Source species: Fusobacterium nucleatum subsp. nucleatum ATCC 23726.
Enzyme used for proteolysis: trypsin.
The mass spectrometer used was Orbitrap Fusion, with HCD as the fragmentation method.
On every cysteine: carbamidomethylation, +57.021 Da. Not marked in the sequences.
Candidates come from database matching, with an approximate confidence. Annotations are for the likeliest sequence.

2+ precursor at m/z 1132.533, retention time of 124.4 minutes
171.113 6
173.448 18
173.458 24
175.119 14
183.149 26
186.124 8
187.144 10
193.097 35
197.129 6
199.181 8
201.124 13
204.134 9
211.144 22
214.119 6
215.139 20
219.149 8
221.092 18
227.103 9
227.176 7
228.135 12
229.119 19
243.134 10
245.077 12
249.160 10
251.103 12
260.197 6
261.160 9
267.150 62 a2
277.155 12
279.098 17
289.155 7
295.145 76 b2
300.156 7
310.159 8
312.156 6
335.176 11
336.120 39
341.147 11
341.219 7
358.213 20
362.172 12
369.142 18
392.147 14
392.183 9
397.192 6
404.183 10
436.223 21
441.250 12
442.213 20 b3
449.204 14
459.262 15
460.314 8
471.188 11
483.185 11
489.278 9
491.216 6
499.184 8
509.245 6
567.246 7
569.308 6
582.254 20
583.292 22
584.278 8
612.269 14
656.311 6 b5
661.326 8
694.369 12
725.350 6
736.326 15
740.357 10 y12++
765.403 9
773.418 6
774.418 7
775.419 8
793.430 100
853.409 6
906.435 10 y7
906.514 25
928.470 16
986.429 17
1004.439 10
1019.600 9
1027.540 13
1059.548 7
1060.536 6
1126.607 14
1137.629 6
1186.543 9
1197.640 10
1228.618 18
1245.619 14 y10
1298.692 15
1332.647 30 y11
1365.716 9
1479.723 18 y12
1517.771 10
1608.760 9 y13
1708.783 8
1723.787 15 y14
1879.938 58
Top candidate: FFFVDEFSLPELREDMDK
Match confidence: 90%
Other candidates: nothing close
PTMs: none
Monoisotopic mass: 2263.0507 Da
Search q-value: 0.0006
Precursor neutral mass: 2263.051 Da
Order taken from the database: L9-E11, L12-K18